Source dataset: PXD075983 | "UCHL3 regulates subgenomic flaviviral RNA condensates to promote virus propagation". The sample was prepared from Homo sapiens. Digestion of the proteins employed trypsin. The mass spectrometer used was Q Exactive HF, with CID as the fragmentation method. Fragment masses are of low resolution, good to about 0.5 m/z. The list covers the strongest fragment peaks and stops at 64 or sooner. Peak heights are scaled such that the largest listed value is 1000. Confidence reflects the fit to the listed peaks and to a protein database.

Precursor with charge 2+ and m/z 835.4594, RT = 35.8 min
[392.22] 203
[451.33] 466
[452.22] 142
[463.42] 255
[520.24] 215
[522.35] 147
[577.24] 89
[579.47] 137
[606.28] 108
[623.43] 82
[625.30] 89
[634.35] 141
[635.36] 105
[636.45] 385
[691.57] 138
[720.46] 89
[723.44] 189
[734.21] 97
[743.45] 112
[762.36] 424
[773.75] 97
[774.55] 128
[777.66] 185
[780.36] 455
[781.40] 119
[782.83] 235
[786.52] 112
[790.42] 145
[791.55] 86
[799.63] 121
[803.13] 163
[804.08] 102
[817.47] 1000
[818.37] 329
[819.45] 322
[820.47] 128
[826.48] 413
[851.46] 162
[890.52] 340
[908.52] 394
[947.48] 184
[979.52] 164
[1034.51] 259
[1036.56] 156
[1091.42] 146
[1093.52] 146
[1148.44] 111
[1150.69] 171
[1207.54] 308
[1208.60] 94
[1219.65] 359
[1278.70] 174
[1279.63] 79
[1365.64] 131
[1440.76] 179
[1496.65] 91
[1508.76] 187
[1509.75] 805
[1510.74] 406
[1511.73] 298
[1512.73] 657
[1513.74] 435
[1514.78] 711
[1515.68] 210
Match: [TMTpro]-SAGGGGAGAGSGGAK[TMTpro]
Match probability: 99%
PTMs: a TMTpro tag on the N-terminus and a TMTpro tag on K15
Formula: C56[13C]14H118N18[15N]4O24
Calculated monoisotopic mass: 1668.9040 Da
Mass error: +0.1 ppm
Share of listed intensity explained: 47%
Backbone bonds with an ion: 14 of 14
Source protein: Forkhead box protein F2 (FOXF2, Q12947)
Organism: Homo sapiens
Precursor neutral mass: 1668.904 Da
Residues the ladder does not order: none
Peak labels: y1 (451.33); y6 (780.36); b7 (762.36); precursor-H2O²⁺ (826.48); y8 (908.52); y4 (636.45); b14 (1219.65); b9 (890.52); y13 (1207.54); b11 (1034.51); b2 (463.42); b3 (520.24); b1 (392.22); y5 (723.44); b10 (947.48); y14 (1278.70); y12 (1150.69); y9 (979.52); y7 (851.46); y10 (1036.56); y2 (522.35); b12 (1091.42); y11 (1093.52); y1+i (452.22); b5 (634.35); y3 (579.47); y6+i (781.40); b13 (1148.44); a5 (606.28); y13+i (1208.60); b4 (577.24); y14+i (1279.63)